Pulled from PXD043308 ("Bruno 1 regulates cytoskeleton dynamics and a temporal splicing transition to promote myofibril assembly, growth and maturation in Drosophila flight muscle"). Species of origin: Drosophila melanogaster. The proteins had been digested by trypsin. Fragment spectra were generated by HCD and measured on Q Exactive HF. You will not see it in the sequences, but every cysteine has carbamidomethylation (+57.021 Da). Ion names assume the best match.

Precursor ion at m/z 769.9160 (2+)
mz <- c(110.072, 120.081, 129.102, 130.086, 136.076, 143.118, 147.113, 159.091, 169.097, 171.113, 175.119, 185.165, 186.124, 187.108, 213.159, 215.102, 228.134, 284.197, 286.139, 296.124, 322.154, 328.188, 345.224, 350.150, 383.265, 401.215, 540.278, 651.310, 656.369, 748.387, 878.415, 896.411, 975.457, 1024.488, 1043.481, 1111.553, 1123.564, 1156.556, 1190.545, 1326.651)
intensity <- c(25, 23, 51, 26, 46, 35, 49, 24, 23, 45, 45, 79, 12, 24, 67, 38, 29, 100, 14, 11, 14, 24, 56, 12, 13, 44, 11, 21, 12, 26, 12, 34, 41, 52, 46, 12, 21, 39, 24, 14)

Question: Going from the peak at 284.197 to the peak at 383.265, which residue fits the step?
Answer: gap=99.068; residue=valine (V); residue mass=99.068

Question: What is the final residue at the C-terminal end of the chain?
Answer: K, that is, lysine.

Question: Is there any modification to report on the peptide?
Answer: None.

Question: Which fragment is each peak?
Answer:
y1	147.113
y7	896.411
y8	1043.481
y9	1156.556
b2	213.159
b3	284.197
b4	383.265
y1-18	129.102
y1-17	130.086
a2	185.165
int(AV-28)	143.118
int(AV)	171.113
imm F	120.081
imm Y	136.076

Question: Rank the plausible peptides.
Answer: VIAVLFYDNNDKK
Estimated probability: 99%
Alternative assignments: none

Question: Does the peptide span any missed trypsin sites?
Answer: The sequence shows 1: after K12.

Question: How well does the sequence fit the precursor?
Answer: With a calculated m/z of 769.9143, the error comes to +2.2 ppm.